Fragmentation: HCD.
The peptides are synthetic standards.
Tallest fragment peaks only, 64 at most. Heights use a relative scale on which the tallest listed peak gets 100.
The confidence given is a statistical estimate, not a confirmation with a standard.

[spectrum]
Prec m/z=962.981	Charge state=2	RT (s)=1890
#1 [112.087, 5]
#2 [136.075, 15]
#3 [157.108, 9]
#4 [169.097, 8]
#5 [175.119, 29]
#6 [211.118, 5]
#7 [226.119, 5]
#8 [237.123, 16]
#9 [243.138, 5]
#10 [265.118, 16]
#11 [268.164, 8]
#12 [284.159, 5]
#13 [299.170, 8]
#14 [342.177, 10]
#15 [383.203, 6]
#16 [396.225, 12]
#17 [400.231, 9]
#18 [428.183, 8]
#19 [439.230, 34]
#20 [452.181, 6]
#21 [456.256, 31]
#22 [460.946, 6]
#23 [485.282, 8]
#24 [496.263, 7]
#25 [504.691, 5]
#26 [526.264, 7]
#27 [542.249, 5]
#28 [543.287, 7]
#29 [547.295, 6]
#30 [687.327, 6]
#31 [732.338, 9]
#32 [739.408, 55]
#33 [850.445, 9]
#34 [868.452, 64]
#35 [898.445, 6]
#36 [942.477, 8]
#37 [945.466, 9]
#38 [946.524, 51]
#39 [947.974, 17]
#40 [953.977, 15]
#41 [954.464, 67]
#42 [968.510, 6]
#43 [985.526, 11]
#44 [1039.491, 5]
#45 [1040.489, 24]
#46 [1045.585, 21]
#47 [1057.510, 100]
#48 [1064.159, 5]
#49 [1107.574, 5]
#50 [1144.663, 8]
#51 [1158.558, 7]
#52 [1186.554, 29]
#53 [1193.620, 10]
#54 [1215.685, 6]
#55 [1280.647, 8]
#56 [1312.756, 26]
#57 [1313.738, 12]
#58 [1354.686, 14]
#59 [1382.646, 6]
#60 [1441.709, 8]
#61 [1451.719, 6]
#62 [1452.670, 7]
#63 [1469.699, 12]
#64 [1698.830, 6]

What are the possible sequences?
1. RAGSLC[+57.0215]SPLDEPVSPPSR (confidence 0.99)

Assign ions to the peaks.
imm. R-NH3 112.087, y1-H2O+ 157.108, y1+ 175.119, b2-NH3+ 211.118, int PVS 284.159, y3-NH3+ 342.177, y4-NH3+ 439.230, y4+ 456.256, b5+ 485.282, y5-NH3+ 526.264, y5+ 543.287, b7+ 732.338, y7+ 739.408, y8-H2O+ 850.445, y8+ 868.452, b9+ 942.477, p-H2O++ 953.977, p-NH3++ 954.464, b10-H2O+ 1039.491, b10-NH3+ 1040.489, b10+ 1057.510, a11+ 1158.558, b11+ 1186.554, y11+ 1193.620, y12+ 1280.647, a14+ 1441.709, b14-NH3+ 1452.670, b14+ 1469.699

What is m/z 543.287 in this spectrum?
Peak m/z 543.287 -> y5+: the last 5 residues (SPPSR), charge 1+.